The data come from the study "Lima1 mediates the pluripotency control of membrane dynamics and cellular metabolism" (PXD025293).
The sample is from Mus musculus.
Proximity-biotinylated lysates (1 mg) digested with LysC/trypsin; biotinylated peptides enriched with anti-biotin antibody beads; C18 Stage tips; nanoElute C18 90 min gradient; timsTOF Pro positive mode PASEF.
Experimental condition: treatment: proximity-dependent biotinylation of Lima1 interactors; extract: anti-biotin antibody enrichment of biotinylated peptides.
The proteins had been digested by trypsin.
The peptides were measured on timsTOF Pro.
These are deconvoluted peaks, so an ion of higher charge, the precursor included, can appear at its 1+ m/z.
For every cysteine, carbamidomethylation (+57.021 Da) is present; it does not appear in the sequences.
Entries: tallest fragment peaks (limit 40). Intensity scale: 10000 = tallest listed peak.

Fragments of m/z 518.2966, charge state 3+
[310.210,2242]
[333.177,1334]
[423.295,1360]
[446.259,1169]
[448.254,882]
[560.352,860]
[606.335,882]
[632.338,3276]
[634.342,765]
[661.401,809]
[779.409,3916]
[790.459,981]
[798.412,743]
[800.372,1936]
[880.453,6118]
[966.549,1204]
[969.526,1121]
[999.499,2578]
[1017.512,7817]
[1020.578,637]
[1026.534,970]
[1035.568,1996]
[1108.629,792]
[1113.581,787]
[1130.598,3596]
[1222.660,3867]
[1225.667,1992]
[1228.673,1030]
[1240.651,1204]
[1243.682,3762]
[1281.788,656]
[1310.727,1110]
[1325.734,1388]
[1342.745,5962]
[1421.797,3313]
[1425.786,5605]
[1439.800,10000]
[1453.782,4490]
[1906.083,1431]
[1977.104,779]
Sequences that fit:
- LPVLIHTFWIDAK: fairly confident
PTMs: none
Monoisotopic mass: 1551.8813 Da
Cleavages seen: 10 of 12
Organism: Mus musculus
Cleavage: one end was not made by the enzyme
Residues whose order the peaks leave open: D11-K13
Fragment ions: {"1439.800": "y(12)", "1017.512": "y(8)", "880.453": "y(7)", "1342.745": "y(11)", "779.409": "y(6)", "1243.682": "y(10)", "1130.598": "y(9)", "1421.797": "y(12)-H2O", "632.338": "y(5)", "999.499": "y(8)-H2O", "310.210": "b(3)", "1225.667": "y(10)-H2O", "1325.734": "y(11)-NH3", "423.295": "b(4)", "333.177": "y(3)", "446.259": "y(4)", "448.254": "y(11)+++", "560.352": "internal PVLIH", "661.401": "internal PVLIHT"}